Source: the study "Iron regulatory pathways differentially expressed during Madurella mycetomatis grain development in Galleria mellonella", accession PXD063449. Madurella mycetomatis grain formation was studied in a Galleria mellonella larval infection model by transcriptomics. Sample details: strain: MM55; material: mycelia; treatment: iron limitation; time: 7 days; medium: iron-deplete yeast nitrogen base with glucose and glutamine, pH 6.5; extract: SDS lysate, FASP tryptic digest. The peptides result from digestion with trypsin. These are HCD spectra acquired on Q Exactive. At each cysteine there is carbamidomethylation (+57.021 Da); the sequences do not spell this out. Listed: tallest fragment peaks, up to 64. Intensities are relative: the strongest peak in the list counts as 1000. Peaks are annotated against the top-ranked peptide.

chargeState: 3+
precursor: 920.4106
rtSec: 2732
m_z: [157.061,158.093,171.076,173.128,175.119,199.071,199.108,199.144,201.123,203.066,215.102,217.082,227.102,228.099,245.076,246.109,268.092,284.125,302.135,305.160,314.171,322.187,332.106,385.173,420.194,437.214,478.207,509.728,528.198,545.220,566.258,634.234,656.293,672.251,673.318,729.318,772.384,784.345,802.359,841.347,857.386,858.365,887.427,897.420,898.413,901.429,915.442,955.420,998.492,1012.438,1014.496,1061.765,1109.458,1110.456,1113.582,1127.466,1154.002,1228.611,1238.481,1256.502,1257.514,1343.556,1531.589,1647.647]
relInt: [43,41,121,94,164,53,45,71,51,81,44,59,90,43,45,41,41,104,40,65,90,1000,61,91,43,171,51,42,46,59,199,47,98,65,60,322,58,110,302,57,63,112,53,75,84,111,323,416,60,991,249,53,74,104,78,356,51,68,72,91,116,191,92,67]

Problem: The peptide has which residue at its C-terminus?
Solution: Arginine (R)

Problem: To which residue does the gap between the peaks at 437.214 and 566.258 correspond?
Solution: Peak-to-peak difference 129.044; matches glutamate (E), residue mass 129.043.

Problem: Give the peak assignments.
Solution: 322.187 y2; 1012.438 y8; 955.420 y7; 1127.466 y9; 915.442 b8; 729.318 y5; 802.359 b7; 1014.496 b9; 566.258 y4; 1343.556 y11; 437.214 y3; 175.119 y1; 1257.514 y10 M+1; 858.365 y6; 784.345 b7-H2O; 284.125 int(GPE); 1110.456 y9-NH3; 656.293 b6-NH3; 173.128 a2; 1256.502 y10; 227.102 int(PE); 314.171 int(VVD); 898.413 b8-NH3; 203.066 int(SD); 1113.582 b10; 897.420 b8-H2O; 1109.458 y9-H2O; 1238.481 y10-H2O; 199.144 int(VV); 1228.611 b11; 305.160 y2-NH3; 332.106 int(SED); 673.318 b6; 545.220 b5; 217.082 int(SE); 841.347 y6-NH3; 199.071 int(SE-H2O); 478.207 y7++; 201.123 b2; 634.234 int(PEYED); 528.198 b5-NH3; 245.076 int(ED); 199.108 int(PE-CO); 215.102 int(VD); 420.194 y3-NH3; 158.093 y1-NH3; 302.135 int(VDS)

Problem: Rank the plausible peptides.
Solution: LSDDNKEIVVDSTSEDGPEYEDFR
Confidence: 99%
Also possible: none

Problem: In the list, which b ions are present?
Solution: b2, b5, b6, b7, b8, b9, b10 and b11.

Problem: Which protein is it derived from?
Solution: Cofilin (MMYC01_201386, A0A175WC85), residues 31 to 54.

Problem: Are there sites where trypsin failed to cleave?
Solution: The enzyme failed to cut after K6, giving a count of 1.

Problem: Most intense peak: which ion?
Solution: The peak at m/z 322.187 is y2: the last 2 residues (FR), charge 1+.